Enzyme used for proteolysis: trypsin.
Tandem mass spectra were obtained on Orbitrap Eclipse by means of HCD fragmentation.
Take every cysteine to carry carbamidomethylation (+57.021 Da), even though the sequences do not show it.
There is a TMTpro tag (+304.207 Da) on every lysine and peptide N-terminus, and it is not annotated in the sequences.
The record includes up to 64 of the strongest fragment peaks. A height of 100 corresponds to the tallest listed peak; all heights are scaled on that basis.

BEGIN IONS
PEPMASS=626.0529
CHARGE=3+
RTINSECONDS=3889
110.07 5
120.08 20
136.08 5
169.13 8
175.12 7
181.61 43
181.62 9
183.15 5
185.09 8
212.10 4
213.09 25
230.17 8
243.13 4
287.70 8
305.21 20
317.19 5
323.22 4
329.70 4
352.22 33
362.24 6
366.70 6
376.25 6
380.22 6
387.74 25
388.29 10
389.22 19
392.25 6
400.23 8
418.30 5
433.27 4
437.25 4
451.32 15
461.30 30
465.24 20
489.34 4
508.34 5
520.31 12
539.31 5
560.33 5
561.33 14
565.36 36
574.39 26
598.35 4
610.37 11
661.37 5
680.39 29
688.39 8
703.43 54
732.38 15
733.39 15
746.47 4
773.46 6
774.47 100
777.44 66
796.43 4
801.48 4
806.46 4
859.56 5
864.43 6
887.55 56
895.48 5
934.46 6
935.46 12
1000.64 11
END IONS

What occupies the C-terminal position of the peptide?
It is lysine (K).

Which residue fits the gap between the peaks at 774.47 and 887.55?
The gap comes to 113.08. The residue that fits is leucine or isoleucine (L/I), residue mass 113.08.

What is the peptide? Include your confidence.
GVIEALLVPDGGK
Chance of being right: 99%
Other contenders: -

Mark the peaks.
y1 451.32
y2 508.34
y3 565.36
y4 680.39
y5 777.44
y5(2+) 389.22
b1 362.24
b2 461.30
b3 574.39
b4 703.43
b5 774.47
b6 887.55
b7 1000.64
y5-H2O(2+) 380.22
a5 746.47
a6 859.56
int. PD-CO 185.09
int. PD 213.09
int. IE 243.13
tag ion 305.21

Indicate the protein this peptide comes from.
Dihydrolipoyllysine-residue succinyltransferase component of 2-oxoglutarate dehydrogenase complex, mitochondrial (DLST, P36957), residues 121 to 133.

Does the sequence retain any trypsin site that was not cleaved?
None present.

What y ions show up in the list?
y1, y2, y3, y4 and y5.